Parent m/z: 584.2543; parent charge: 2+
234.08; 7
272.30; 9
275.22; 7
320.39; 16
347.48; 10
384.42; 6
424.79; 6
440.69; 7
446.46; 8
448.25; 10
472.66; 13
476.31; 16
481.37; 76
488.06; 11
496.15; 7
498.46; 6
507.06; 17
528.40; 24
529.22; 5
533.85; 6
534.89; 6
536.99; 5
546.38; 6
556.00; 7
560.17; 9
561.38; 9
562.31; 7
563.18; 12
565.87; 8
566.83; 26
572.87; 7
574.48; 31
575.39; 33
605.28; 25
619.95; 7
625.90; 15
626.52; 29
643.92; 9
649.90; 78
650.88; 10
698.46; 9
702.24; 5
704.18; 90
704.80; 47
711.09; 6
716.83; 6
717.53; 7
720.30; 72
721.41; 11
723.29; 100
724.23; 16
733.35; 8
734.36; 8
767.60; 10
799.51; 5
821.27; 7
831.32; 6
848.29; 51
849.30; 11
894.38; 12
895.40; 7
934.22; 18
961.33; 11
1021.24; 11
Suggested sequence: GC(mmts)LQDEELSK - confident, 99%
Modified residues: methylthio (MMTS) blocking on C2; Molecular formula: C46H78N12O19S2; Calculated mass: 1166.4948 Da; Backbone bonds with an ion: 8 of 9; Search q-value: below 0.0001; Protein: EF-hand domain-containing protein (BEMITA_LOCUS9532, A0A9P0AFS1); Residues: 99-108; Protein's organism: Bemisia tabaci; Neutral mass: 1166.494 Da; Order not shown by the fragments: G1-C2
Matched peaks: 234.08: y2, 424.79: y7^2, 448.25: b4, 476.31: y4, 481.37: y8^2, 563.18: b5, 575.39: p-H2O^2, 605.28: y5, 702.24: y6-H2O, 720.30: y6, 721.41: y6 isotope, 821.27: b7, 831.32: y7-NH3, 848.29: y7, 849.30: y7 isotope, 934.22: b8, 961.33: y8, 1021.24: b9

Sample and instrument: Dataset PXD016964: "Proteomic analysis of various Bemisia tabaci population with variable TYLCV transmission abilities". Taxonomy: Bemisia tabaci. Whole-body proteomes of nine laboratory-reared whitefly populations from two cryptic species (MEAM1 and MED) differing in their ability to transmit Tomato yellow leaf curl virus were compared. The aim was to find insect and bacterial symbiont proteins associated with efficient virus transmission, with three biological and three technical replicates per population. Sample details: material: whole adult insects; medium: cotton seedlings. Protein cleavage by trypsin. The instrument in this experiment was LTQ Orbitrap Velos. Fragments were measured at unit resolution, so match them within 0.5 m/z.